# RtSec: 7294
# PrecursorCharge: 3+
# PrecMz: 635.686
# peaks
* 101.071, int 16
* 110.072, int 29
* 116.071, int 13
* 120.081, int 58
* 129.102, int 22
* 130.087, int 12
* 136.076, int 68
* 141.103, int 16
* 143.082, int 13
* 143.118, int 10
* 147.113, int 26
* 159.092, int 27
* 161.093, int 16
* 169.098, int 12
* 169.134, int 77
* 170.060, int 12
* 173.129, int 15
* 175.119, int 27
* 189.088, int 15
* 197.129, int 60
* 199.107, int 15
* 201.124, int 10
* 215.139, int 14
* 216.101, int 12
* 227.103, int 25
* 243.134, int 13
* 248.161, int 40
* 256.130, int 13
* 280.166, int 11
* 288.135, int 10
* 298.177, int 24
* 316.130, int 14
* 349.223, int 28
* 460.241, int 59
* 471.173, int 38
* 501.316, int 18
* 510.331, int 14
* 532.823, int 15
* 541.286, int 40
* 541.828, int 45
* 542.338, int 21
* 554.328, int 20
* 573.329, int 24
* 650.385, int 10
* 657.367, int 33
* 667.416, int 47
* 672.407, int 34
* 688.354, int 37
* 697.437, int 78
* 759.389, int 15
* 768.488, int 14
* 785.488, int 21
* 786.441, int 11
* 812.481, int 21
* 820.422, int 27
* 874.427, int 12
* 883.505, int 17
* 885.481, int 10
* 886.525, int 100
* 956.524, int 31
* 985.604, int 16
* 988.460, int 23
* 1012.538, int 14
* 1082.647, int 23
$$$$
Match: K[Carbamidomethyl]LSPALPEEDAPVVNIR (outside chance, 35%)
Fragment ions: 141.103 -> b2-H2O²⁺, 175.119 -> y1, 349.223 -> y6²⁺, 501.316 -> y4, 554.328 -> b5, 650.385 -> b6-NH3, 667.416 -> b6, 697.437 -> y6, 883.505 -> y8, 1012.538 -> y9

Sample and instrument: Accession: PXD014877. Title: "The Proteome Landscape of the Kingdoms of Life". Sample details: organism: Gallus gallus; fraction: high-pH fraction 7. The peptides come from proteins digested with trypsin. Spectra from Q Exactive, fragmentation method HCD.